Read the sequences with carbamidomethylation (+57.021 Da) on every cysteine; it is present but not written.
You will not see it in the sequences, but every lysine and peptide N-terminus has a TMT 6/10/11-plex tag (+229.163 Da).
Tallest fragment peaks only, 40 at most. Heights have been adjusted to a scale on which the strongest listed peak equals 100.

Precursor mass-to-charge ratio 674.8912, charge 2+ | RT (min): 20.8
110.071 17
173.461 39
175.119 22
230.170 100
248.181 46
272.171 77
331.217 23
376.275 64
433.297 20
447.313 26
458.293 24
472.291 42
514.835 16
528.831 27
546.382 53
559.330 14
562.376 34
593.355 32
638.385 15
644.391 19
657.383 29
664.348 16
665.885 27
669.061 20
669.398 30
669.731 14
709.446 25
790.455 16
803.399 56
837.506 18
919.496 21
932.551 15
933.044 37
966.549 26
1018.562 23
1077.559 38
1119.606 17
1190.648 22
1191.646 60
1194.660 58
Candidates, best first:
#1 TVEEDLGK (confidence 0.99)
PTMs: only the fixed ones; Elemental formula: C53[13C]8H103N11[15N]2O20; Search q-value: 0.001; From protein: Endoplasmin (HSP90B1, P14625); Precursor neutral mass: 1347.768 Da; Specificity: one end was not made by the enzyme; Residues the ladder does not order: E4-D5
Peak identities: 230.17 (cleaved tag); 331.22 (b1); 376.28 (y1); 433.30 (y2); 546.38 (y3); 559.33 (b3); 665.89 (prec-H2O²⁺); 790.46 (y5); 803.40 (b5); 919.50 (y6); 1018.56 (y7)

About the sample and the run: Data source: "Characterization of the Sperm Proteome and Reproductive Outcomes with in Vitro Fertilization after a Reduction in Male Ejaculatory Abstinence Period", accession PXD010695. The sample under study is from Homo sapiens. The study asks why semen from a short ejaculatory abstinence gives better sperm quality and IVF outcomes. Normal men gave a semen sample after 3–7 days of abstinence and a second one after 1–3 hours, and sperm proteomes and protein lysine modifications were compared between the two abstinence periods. Experimental condition: material: sperm from semen; clinical group: normal. Digestion was done with trypsin. Fragmentation was carried out by HCD, with Orbitrap Fusion as the instrument.